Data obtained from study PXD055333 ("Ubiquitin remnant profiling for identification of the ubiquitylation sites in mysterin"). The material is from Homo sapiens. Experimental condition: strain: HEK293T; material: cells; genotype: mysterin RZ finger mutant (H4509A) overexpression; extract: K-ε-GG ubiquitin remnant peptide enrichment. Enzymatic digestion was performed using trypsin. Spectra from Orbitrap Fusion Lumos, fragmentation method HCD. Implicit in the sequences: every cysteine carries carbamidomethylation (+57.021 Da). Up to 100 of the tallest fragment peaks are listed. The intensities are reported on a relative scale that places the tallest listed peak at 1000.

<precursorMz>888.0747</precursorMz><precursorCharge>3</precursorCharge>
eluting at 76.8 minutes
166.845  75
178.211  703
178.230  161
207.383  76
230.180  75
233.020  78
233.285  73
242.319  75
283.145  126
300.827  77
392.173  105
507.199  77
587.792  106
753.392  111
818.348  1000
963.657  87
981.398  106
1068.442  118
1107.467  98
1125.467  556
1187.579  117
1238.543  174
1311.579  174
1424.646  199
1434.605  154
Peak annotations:
  283.145 a2
  392.173 y3
  507.199 y4
  753.392 b5
  818.348 y7
  981.398 y8
  1068.442 y9
  1107.467 y10-H2O
  1125.467 y10
  1238.543 y11
  1311.579 b10
  1424.646 b11
Putative peptide: FYSK[GG]LDQEDALLGSYPVDDGCR (90%)
Mods: a diglycine remnant of ubiquitin on K4
Chemical formula: C115H172N30O41S
Calculated mass: 2661.2017 Da
Error: +0.2 ppm
Explained intensity: 60%
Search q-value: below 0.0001
Protein match: Tubulin-folding cofactor B (TBCB, Q99426)
Species: Homo sapiens
Neutral mass: 2661.202 Da
Stretches of unproven order: F1-L5, D6-A10, P16-D18, G20-R22